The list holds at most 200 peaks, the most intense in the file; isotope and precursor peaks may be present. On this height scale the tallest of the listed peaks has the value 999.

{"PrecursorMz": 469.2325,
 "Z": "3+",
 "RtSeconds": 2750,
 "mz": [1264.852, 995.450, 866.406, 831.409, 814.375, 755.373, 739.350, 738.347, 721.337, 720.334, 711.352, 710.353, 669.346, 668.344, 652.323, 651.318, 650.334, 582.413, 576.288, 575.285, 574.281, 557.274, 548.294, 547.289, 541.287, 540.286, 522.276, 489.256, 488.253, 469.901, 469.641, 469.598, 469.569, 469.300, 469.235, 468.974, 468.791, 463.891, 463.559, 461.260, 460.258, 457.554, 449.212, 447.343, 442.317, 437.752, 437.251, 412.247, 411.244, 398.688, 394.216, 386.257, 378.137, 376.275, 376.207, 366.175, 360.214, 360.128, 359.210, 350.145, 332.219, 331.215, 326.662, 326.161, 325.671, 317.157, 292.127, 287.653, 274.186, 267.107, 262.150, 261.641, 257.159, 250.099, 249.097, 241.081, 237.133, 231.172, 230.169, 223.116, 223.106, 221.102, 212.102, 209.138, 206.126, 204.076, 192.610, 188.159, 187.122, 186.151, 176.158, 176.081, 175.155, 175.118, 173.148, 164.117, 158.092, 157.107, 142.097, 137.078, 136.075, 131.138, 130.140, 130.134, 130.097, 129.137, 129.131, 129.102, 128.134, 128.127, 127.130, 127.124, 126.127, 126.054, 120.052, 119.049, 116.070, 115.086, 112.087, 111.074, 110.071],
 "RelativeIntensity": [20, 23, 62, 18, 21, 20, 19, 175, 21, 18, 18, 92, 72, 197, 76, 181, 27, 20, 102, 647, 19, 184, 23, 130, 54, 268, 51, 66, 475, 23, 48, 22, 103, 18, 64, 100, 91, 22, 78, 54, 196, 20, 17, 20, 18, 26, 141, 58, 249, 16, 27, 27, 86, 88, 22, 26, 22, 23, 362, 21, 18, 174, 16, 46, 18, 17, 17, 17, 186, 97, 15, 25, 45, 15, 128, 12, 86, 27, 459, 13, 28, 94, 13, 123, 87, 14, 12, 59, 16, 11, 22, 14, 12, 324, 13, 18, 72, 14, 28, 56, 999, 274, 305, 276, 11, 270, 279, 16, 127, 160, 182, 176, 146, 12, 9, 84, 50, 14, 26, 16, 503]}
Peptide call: (+229.16)-EESYQEHVR (prob. 99%)
Modified residues: a TMT 6/10/11-plex tag on the N-terminus
Formula: C57[13C]4H93N16[15N]O21
Intensity explained: 87%
Bond coverage: 8 of 8
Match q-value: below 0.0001
Source protein: Guanylate-binding protein 2 (Gbp2, Q63663)
Taxon: Rattus norvegicus
Order not fixed by the main ion series: none
Annotated peaks: 175.118 -> y1 +R, 274.186 -> y2 +V, 411.244 -> y3 +H, 206.126 -> y3(2+), 540.286 -> y4 +E, 668.344 -> y5 +Q, 831.409 -> y6 +Y, 359.210 -> b1 +(+229.16)-E, 488.253 -> b2 +E, 575.285 -> b3 +S, 738.347 -> b4 +Y, 866.406 -> b5 +Q, 995.450 -> b6 +E, 157.107 -> y1-H2O, 158.092 -> y1-NH3, 257.159 -> y2-NH3, 394.216 -> y3-NH3, 522.276 -> y4-H2O, 261.641 -> y4-H2O(2+), 650.334 -> y5-H2O, 651.318 -> y5-NH3, 325.671 -> y5-H2O(2+), 326.161 -> y5-NH3(2+), 814.375 -> y6-NH3, 557.274 -> b3-H2O, 720.334 -> b4-H2O, 331.215 -> a1, 460.258 -> a2, 547.289 -> a3, 710.353 -> a4, 463.559 -> p-NH3(3+), 469.235 -> p(3+), 209.138 -> internal HV-CO, 237.133 -> internal HV, 249.097 -> internal EH-H2O, 267.107 -> internal EH, 292.127 -> internal YQ, 366.175 -> internal EHV, 110.071 -> imm. H, 112.087 -> imm. R-NH3, 136.075 -> imm. Y, 230.169 -> whole tag, 126.127 -> tag reporter, 127.124 -> tag reporter, 127.130 -> tag reporter, 128.127 -> tag reporter, 128.134 -> tag reporter, 129.131 -> tag reporter, 129.137 -> tag reporter, 130.134 -> tag reporter, 130.140 -> tag reporter, 131.138 -> tag reporter, 111.074 -> imm. H iso1, 137.078 -> imm. Y iso1, 231.172 -> whole tag iso1, 250.099 -> internal EH-H2O iso1, 326.662 -> y5-NH3(2+) iso1, 332.219 -> a1 iso1, 360.214 -> b1 iso1, 412.247 -> y3 iso1, 461.260 -> a2 iso1, 463.891 -> p-NH3(3+) iso1, 469.569 -> p(3+) iso1, 469.901 -> p(3+) iso2, 489.256 -> b2 iso1, 541.287 -> y4 iso1, 548.294 -> a3 iso1, 576.288 -> b3 iso1, 652.323 -> y5-NH3 iso1, 669.346 -> y5 iso1, 711.352 -> a4 iso1, 739.350 -> b4 iso1

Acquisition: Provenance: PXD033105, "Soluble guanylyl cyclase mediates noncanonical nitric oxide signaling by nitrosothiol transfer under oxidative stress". Species in the dataset: Mus musculus and Rattus norvegicus. Proteins were cut into peptides with trypsin. Instrument | Q Exactive HF.